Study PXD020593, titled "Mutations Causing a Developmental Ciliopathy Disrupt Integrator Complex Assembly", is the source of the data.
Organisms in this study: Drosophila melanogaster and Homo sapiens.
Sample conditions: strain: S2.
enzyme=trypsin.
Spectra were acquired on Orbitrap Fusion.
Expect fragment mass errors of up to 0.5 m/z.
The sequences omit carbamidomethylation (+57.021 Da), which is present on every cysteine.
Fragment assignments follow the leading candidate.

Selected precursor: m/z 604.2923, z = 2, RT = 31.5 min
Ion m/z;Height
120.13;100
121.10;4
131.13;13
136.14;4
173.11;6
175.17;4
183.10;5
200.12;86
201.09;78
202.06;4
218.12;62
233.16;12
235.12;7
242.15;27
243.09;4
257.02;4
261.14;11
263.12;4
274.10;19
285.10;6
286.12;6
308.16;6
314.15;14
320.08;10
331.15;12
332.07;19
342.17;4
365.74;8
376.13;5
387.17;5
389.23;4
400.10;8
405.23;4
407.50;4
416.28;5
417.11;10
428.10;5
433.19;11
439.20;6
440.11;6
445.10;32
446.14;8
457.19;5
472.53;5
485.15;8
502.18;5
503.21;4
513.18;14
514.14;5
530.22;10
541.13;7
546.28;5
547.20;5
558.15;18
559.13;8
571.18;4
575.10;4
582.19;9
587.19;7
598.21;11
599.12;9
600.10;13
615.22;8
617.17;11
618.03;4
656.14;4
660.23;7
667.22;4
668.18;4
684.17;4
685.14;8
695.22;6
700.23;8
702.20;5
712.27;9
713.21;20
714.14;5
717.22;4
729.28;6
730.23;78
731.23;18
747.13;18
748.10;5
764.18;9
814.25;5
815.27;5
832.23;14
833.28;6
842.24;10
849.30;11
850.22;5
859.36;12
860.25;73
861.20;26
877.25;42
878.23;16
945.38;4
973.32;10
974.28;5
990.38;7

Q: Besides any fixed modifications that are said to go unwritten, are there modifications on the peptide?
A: No.

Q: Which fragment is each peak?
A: 120.13 = F immonium | 200.12 = y(2)-H2O | 218.12 = y(2) | 274.10 = b(2) | 331.15 = y(3) or b(3) | 417.11 = a(4) | 428.10 = b(4)-NH3 | 445.10 = b(4) | 446.14 = b(4) M+1 | 541.13 = b(5)-NH3 | 558.15 = b(5) | 559.13 = b(5) M+1 | 598.21 = b(6)-NH3 | 615.22 = b(6) | 712.27 = b(7)-H2O | 713.21 = b(7)-NH3 | 714.14 = b(7)-NH3 M+1 | 730.23 = b(7) | 731.23 = b(7) M+1 | 859.36 = b(8)-H2O or y(8)-H2O | 860.25 = b(8)-NH3 or y(8)-NH3 | 877.25 = y(8) or b(8) | 973.32 = b(9)-NH3 | 974.28 = b(9)-NH3 M+1 | 990.38 = b(9)

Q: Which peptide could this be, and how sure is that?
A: ICGNLGDFLQA (probable) / ICNGLGDFLQA (unlikely)
Two adjacent residues could be the other way round.

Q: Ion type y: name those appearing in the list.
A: y2.

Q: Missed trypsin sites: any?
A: There are none.

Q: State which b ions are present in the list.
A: b2, b4, b5, b6, b7 and b9.